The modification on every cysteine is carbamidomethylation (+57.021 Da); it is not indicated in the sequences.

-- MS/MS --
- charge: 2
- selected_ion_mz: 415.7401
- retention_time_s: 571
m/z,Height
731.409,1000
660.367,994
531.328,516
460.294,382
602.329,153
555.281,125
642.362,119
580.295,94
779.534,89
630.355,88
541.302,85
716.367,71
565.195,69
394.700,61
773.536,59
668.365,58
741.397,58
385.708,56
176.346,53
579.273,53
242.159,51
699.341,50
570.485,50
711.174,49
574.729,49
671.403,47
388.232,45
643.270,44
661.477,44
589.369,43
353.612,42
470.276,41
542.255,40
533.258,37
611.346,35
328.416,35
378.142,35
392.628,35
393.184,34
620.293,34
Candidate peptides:
#1 VAEAALTR (0.98)
Modifications: none | Molecular formula: C35H63N11O12 | Theoretical neutral mass: 829.4658 Da | Precursor mass error: -0.1 ppm | Bond coverage: 4 of 7 | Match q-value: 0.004 | Precursor neutral mass: 829.466 Da | Stretches of unproven order: A5-R8
Peaks accounted for: y4 = 460.29, y5 = 531.33, y6-H2O = 642.36, y6 = 660.37, y7 = 731.41

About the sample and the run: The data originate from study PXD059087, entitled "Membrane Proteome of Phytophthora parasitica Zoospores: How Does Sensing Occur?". The sample comes from Phytophthora nicotianae. The peptides come from proteins digested with trypsin. Source instrument: timsTOF Pro.